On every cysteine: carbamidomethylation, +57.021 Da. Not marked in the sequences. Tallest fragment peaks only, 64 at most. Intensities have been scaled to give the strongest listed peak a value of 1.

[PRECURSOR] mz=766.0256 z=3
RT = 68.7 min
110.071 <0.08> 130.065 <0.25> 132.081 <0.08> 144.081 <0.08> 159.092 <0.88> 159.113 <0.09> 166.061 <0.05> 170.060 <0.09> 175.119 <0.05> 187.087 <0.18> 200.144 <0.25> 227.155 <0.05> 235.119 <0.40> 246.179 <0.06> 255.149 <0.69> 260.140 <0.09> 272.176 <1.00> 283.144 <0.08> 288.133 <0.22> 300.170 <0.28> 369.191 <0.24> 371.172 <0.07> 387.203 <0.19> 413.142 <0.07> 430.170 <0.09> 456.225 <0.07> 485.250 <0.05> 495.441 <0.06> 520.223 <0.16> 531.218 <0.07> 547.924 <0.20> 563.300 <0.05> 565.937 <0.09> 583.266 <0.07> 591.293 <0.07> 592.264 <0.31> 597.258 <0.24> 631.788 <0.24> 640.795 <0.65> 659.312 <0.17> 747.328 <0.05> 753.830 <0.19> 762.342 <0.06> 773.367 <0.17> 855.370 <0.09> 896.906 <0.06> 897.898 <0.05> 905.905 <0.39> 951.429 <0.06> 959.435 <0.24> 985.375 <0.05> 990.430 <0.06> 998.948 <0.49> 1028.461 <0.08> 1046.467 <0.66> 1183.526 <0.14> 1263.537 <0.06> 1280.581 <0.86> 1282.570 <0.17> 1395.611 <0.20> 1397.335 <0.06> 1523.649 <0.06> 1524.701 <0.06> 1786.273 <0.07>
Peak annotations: y1 175.119, y3 485.250, y5 659.312, y6 773.367, y7 959.435, y8 1046.467, y9 1183.526, y9++ 592.264, y10 1280.581, y10++ 640.795, y11 1395.611, y12 1523.649, y13++ 855.370, y14++ 905.905, y16++ 998.948, b2 300.170, b3 387.203, y8-H2O 1028.461, y9-H2O++ 583.266, y10-NH3 1263.537, y10-H2O++ 631.788, y14-H2O++ 896.906, y16-NH3++ 990.430, b3-H2O 369.191, b15-NH3++ 897.898, a2 272.176, internal PH 235.119, internal TW-CO 260.140, internal TW 288.133, internal WQD 430.170, internal TWQD 531.218, imm H 110.071, imm W 159.092
Assignment: WLSVTWQDPHSWNSSFYR (99%)
Calculated mass: 2295.0498 Da
Precursor error: +2.3 ppm
Bond coverage: 14 of 17
Organism: Homo sapiens
Order not shown by the fragments: W1-L2, F16-Y17

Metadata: Sample organism: Homo sapiens. For digestion, trypsin was used. MS2 fragmentation method: HCD.